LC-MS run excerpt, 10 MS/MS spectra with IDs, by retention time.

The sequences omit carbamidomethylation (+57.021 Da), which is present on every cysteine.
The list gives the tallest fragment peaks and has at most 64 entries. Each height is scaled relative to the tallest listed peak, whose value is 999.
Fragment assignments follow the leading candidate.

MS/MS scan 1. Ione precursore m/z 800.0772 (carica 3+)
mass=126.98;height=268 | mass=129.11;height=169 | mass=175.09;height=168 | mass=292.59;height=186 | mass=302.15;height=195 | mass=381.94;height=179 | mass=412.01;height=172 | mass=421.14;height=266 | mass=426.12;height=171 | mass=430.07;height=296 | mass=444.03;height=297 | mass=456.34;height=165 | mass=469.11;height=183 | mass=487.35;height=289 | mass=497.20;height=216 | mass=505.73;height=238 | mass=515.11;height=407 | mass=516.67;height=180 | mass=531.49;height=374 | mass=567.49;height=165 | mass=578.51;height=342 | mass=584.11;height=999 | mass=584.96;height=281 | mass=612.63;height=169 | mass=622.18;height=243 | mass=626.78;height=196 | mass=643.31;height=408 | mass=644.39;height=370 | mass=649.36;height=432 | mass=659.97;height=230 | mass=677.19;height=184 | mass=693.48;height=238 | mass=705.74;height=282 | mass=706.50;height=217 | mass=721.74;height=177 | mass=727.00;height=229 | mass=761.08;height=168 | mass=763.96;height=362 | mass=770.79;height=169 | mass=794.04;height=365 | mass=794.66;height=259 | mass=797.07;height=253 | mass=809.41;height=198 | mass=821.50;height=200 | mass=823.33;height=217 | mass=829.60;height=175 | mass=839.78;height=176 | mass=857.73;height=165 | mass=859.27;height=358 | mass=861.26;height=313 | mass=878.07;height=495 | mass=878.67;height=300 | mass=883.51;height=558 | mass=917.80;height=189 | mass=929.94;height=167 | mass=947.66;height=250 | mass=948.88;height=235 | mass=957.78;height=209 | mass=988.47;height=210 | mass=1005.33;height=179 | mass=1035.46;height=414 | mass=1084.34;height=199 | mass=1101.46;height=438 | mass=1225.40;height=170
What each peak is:
175.09: y1
487.35: y4
584.11: y5
292.59: y5²⁺
859.27: y8
430.07: y8²⁺
988.47: y9
1101.46: y10
878.07: y16²⁺
1035.46: y19²⁺
444.03: b4
515.11: b5
643.31: b6
649.36: b12²⁺
705.74: b13²⁺
770.79: b14²⁺
857.73: b16²⁺
1005.33: b19²⁺
469.11: y4-H2O
426.12: b4-H2O
497.20: b5-H2O
794.04: prec-H2O³⁺
Ranked matches:
* KAEDAKPQTQAELESSTPPSKR (confidence 0.99)
Precursor error: -1.6 ppm | Bonds covered: 12 of 21

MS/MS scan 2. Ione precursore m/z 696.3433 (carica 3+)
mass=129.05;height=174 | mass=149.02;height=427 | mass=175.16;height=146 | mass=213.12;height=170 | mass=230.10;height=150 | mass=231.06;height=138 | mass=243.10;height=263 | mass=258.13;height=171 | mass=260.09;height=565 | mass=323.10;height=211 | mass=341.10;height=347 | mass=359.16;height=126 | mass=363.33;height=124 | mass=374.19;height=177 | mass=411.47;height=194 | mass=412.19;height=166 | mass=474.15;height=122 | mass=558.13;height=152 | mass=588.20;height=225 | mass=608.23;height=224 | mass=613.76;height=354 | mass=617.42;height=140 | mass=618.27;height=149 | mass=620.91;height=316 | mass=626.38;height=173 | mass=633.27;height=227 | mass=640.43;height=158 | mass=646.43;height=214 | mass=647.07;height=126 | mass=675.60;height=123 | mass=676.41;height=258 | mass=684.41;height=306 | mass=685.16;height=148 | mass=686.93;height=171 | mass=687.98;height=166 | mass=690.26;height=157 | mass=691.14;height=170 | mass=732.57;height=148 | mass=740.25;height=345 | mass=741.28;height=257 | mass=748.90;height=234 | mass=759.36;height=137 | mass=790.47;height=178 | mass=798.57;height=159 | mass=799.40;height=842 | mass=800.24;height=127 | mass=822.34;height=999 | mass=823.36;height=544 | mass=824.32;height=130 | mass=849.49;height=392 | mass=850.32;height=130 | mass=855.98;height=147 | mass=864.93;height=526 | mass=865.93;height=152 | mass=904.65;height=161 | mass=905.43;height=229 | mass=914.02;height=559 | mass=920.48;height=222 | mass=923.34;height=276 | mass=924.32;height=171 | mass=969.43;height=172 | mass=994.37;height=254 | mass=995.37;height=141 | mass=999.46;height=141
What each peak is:
175.16: y1
633.27: y5
999.46: y8
620.91: y10²⁺
685.16: y11²⁺
748.90: y12²⁺
799.40: y13²⁺
864.93: y14²⁺
359.16: b3
213.12: b2-H2O
341.10: b3-H2O
Ranked matches:
* ETQMTQQLQTHKEELSR (confidence 0.99)
Precursor error: -1.6 ppm | Bonds covered: 8 of 16

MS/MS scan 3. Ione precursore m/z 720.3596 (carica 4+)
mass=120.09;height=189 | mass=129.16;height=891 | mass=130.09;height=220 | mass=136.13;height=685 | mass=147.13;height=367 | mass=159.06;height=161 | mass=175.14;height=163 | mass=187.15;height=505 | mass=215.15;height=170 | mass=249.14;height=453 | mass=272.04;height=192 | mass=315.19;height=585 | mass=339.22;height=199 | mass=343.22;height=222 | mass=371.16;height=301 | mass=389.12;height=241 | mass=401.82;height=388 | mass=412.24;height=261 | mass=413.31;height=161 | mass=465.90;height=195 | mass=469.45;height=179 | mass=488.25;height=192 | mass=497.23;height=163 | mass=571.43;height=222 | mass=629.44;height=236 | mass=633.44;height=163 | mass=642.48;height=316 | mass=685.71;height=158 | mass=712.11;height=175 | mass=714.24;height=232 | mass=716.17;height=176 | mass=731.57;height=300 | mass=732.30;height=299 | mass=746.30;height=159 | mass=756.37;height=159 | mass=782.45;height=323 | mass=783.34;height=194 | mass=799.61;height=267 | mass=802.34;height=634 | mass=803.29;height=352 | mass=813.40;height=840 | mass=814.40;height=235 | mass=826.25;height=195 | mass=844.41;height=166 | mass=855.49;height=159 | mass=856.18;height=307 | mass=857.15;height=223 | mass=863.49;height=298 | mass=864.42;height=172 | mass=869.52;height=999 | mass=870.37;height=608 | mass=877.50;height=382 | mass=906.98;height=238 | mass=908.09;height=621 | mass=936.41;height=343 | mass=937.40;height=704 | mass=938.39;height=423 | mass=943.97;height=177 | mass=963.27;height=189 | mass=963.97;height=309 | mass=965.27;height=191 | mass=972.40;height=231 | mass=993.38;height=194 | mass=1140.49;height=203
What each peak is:
147.13: y1
315.19: y3
802.34: y8
401.82: y8²⁺
465.90: y9²⁺
1140.49: y11
943.97: y17²⁺
629.44: y17³⁺
844.41: y23³⁺
714.24: b6
856.18: b8
993.38: b9
497.23: b9²⁺
731.57: b13²⁺
813.40: b14²⁺
855.49: b23³⁺
129.16: y1-H2O
716.17: prec-H2O⁴⁺
120.09: immonium F
136.13: immonium Y
803.29: y8 13C
Ranked matches:
* SCTHEVAAHPDQEYIPLKPFSGVPAK (confidence 0.99)
Precursor error: -0.9 ppm | Bonds covered: 11 of 25

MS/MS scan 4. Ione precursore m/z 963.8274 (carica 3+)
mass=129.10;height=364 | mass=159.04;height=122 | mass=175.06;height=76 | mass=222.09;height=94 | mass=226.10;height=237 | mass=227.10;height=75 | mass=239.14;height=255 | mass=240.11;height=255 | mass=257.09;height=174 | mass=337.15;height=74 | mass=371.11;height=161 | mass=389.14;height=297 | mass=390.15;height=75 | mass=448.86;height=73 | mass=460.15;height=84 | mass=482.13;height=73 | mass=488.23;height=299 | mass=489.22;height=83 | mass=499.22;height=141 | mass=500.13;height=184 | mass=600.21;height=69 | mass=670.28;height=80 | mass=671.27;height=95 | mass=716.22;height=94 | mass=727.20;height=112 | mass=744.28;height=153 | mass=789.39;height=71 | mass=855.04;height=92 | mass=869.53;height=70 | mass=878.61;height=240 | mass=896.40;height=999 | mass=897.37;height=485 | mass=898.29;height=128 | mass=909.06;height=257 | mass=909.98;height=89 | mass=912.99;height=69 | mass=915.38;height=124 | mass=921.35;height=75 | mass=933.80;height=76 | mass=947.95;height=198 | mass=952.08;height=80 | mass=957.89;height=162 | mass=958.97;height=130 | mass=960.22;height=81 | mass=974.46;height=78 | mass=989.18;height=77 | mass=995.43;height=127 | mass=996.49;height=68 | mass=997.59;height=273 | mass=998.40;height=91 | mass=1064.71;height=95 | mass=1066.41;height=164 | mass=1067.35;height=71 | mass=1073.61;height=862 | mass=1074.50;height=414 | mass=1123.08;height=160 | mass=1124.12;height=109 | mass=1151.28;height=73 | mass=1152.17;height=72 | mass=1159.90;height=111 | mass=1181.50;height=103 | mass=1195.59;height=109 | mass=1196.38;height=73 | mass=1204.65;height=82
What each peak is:
175.06: y1
499.22: y4
600.21: y5
671.27: y6
896.40: y8
448.86: y8²⁺
995.43: y9
1066.41: y10
1181.50: y11
909.06: y17²⁺
974.46: y18²⁺
1073.61: y20²⁺
1123.08: y21²⁺
1204.65: y22²⁺
878.61: y24³⁺
921.35: y25³⁺
257.09: b2
129.10: b2²⁺
744.28: b6
855.04: b15²⁺
947.95: b17²⁺
997.59: b18²⁺
239.14: b2-H2O
337.15: b3-NH3
727.20: b6-NH3
789.39: b14-H2O²⁺
716.22: y13²⁺ or y20³⁺
957.89: prec-H2O³⁺
897.37: y8 13C
996.49: y9 13C
1067.35: y10 13C
Ranked matches:
* KQPQYVPTMPNSSHLDAVPQATPINR (confidence 0.99)
Precursor error: +0.0 ppm | Bonds covered: 15 of 25

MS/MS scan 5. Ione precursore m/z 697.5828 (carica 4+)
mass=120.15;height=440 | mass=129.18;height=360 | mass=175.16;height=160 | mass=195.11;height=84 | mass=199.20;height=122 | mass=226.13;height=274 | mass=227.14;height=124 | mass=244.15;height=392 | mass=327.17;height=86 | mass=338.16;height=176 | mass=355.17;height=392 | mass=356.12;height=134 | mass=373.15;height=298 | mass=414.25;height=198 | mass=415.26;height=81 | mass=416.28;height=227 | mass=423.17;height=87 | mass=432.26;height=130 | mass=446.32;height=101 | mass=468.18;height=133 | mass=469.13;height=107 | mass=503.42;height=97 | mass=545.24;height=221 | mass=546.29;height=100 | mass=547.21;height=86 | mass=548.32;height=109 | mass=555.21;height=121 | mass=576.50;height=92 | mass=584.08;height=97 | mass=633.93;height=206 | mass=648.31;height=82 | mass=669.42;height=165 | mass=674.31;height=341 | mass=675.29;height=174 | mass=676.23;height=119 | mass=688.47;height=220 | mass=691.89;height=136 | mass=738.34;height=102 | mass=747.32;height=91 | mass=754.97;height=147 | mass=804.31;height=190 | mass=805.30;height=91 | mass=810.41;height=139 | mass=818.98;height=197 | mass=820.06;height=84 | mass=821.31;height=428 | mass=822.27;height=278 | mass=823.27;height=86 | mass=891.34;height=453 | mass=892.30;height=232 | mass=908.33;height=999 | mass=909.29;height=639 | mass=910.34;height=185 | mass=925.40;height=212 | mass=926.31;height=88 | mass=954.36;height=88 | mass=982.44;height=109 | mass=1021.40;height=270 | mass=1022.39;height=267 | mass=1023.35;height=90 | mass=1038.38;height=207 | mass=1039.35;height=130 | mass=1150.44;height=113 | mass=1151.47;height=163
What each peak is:
175.16: y1
432.26: y4
747.32: y7
804.31: y8
891.34: y9
446.32: y9²⁺
1038.38: y10
1151.47: y11
195.11: b2
548.32: b10²⁺
633.93: b12²⁺
669.42: b13²⁺
754.97: b15²⁺
414.25: y4-H2O
1021.40: y10-NH3 or b20²⁺
120.15: immonium F
805.30: y8 13C
892.30: y9 13C
1039.35: y10 13C
Ranked matches:
* GHTDYVHSVVGNANGQIFSGAEDGTVR (confidence 0.99)
Precursor error: +0.5 ppm | Bonds covered: 12 of 26

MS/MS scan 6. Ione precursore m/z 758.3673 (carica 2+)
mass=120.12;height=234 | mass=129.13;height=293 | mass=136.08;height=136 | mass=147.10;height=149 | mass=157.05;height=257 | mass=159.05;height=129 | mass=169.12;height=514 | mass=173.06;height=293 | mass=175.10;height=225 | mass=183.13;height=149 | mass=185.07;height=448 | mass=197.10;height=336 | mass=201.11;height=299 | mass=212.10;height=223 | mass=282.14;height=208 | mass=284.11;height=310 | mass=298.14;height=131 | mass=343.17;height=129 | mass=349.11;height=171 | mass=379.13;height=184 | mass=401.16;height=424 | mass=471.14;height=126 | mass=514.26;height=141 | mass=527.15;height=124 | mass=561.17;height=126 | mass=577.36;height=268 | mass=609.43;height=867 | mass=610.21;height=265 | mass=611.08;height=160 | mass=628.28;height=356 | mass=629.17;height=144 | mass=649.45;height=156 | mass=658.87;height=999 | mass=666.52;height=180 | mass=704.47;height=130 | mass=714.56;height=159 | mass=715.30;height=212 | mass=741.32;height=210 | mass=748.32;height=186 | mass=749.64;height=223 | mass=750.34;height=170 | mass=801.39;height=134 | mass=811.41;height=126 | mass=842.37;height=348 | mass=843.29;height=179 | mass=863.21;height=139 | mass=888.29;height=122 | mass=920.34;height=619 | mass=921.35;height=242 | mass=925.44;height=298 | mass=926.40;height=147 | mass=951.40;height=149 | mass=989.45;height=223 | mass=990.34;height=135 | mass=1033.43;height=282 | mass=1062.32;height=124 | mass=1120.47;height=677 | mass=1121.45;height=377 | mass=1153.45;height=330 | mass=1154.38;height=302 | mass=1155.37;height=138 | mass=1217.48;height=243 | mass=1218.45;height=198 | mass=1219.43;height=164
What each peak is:
175.10: y1
401.16: y3
514.26: y4
628.28: y5
741.32: y6
842.37: y7
989.45: y8
1120.47: y9
1217.48: y10
609.43: y10²⁺
666.52: y11²⁺
185.07: b2
527.15: b5
888.29: b8
282.14: b3-NH3
379.13: b4-NH3
157.05: a2 or y1-H2O
629.17: y5 13C
843.29: y7 13C
990.34: y8 13C
1121.45: y9 13C
1218.45: y10 13C
Ranked matches:
* SPNPMM[Oxidation]TINLPER (confidence 0.98)
Precursor error: -1.4 ppm | Bonds covered: 10 of 12

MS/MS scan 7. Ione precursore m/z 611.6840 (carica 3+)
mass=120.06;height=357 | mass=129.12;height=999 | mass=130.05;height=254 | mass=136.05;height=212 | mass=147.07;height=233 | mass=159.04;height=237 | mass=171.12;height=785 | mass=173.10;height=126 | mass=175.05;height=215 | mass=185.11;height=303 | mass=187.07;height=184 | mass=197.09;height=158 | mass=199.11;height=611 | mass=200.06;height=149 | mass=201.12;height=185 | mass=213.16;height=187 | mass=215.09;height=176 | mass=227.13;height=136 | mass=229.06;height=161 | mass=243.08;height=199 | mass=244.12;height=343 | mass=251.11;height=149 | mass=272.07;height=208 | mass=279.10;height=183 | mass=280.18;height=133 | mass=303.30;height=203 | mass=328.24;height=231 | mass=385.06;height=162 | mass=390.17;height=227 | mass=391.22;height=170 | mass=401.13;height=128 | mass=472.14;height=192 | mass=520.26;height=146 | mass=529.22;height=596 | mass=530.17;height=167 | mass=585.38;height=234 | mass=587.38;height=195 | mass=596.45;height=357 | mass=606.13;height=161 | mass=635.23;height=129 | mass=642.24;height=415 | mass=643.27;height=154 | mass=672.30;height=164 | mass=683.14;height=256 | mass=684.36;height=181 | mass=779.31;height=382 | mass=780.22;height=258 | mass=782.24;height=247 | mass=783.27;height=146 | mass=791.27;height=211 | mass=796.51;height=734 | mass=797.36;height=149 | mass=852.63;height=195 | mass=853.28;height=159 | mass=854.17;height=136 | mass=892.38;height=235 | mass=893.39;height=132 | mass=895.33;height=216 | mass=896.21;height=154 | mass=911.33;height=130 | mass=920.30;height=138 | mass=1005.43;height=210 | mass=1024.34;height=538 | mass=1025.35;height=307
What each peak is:
175.05: y1
529.22: y4
779.31: y6
390.17: y6²⁺
892.38: y7
1005.43: y8
796.51: y13²⁺
587.38: b10-H2O²⁺ or y9-H2O²⁺
596.45: b10²⁺ or y9²⁺
642.24: y5 or b6
159.04: immonium W
530.17: y4 13C
893.39: y7 13C
Ranked matches:
* KISALEWLIHLPEQR (confidence 0.99)
Precursor error: -0.4 ppm | Bonds covered: 6 of 14

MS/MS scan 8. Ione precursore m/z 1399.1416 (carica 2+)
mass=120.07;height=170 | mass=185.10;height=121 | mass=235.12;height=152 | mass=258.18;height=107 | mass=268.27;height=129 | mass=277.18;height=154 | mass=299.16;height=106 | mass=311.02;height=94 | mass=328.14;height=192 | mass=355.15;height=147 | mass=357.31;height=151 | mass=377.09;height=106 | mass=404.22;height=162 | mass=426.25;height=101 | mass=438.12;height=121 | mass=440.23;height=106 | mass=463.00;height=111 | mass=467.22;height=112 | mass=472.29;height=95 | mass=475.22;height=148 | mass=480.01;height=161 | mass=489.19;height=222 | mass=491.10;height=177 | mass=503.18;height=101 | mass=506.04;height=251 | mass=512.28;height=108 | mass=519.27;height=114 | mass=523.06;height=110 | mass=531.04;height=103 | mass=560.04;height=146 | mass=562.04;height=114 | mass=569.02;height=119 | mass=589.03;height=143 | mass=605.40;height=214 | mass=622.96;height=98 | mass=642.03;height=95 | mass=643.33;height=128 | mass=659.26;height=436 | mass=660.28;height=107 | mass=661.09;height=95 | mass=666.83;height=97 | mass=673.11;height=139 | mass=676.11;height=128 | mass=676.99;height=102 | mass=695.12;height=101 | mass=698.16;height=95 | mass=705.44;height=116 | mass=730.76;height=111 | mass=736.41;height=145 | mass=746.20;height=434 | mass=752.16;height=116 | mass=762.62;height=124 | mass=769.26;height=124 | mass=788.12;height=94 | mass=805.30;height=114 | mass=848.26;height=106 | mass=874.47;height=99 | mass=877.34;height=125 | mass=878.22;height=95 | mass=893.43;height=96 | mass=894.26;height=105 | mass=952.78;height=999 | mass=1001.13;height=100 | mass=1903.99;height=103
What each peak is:
475.22: y4
562.04: y5
659.26: y6
746.20: y7
893.43: y8
1903.99: y18
952.78: y18²⁺
736.41: b6
894.26: b8
491.10: b4-NH3
877.34: b8-NH3
480.01: a4
120.07: immonium F
660.28: y6 13C
Ranked matches:
* MNDFEVASPPDDSVSALEFSPSTVQK (confidence 0.90)
Precursor error: -4.1 ppm | Bonds covered: 7 of 25

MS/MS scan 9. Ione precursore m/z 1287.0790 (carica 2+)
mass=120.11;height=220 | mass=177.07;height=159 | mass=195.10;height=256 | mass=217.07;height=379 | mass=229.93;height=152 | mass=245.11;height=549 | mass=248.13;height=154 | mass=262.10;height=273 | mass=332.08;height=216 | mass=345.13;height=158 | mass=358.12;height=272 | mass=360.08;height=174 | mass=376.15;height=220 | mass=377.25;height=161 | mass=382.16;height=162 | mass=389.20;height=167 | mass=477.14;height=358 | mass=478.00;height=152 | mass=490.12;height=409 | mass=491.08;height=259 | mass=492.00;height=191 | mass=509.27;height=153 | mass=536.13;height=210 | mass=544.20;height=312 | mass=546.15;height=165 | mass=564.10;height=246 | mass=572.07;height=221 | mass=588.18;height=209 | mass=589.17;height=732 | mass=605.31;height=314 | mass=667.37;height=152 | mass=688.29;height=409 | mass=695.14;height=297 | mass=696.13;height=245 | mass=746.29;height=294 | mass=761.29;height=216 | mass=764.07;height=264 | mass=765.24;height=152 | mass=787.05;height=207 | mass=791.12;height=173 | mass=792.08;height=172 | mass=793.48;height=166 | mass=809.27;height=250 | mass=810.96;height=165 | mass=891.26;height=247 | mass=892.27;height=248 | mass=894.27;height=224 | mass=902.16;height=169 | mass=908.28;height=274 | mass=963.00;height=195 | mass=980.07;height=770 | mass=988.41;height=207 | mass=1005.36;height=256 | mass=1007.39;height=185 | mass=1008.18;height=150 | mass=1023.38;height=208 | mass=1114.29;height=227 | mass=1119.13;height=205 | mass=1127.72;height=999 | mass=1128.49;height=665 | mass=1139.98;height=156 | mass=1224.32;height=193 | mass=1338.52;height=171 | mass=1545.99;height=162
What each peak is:
248.13: y2
477.14: y4
605.31: y5
765.24: y6
894.27: y7
1023.38: y8
1338.52: y11
1127.72: y19²⁺
564.10: b5
695.14: b6
809.27: b7
908.28: b8
1007.39: b9
345.13: y3-NH3
588.18: y5-NH3
546.15: b5-H2O
891.26: b8-NH3
177.07: a2
536.13: a5
1005.36: y8-H2O or y17²⁺
120.11: immonium F
478.00: y4 13C
Ranked matches:
* GFDPFMNVVLDDTVEECKDNTK (confidence 0.99)
Precursor error: -1.1 ppm | Bonds covered: 13 of 21

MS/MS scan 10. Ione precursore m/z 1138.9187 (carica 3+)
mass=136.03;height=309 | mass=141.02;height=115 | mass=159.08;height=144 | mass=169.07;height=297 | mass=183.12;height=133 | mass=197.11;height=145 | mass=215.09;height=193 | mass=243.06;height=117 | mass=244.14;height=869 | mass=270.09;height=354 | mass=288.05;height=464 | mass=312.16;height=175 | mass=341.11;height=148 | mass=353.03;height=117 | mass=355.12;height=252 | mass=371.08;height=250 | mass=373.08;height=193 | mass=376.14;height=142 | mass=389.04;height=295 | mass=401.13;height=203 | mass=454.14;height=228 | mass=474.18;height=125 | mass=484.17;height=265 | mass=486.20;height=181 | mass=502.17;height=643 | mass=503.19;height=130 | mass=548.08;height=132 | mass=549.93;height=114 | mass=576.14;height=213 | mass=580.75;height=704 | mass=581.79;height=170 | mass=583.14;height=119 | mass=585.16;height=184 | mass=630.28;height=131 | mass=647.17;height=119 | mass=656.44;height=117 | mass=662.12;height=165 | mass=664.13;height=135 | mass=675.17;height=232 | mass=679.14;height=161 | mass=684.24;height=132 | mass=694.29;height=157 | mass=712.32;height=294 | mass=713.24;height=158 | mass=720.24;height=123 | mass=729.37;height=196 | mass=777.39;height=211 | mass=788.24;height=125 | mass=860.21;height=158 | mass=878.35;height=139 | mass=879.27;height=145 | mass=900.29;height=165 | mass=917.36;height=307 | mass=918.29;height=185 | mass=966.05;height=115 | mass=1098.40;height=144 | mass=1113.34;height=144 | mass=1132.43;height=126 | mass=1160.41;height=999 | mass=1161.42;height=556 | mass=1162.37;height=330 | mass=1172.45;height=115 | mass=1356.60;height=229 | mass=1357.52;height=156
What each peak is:
244.14: y2
373.08: y3
486.20: y4
585.16: y5
656.44: y6
900.29: y8
1160.41: y10
580.75: y10²⁺
630.28: y11²⁺
1356.60: y12
729.37: y13²⁺
159.08: b2
288.05: b3
401.13: b4
502.17: b5
712.32: b7
355.12: y3-H2O
141.02: b2-H2O
270.09: b3-H2O
484.17: b5-H2O
694.29: b7-H2O
474.18: a5
136.03: immonium Y
503.19: b5 13C
713.24: b7 13C
1161.42: y10 13C
1357.52: y12 13C
Ranked matches:
* GTEITPLPENLITGYMLGGTPVPYDEAVLEPK (confidence 0.90)
Precursor error: +0.8 ppm | Bonds covered: 15 of 31

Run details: Species in the dataset: Drosophila melanogaster and Homo sapiens. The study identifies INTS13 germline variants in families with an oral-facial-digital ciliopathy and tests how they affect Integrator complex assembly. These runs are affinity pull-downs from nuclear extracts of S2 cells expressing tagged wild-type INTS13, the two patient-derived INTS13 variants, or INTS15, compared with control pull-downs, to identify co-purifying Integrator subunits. Recorded for this sample: strain: S2. Peptides were produced with trypsin as the protease. The instrument used was Orbitrap Fusion. Fragments were measured at unit resolution, so match them within 0.5 m/z.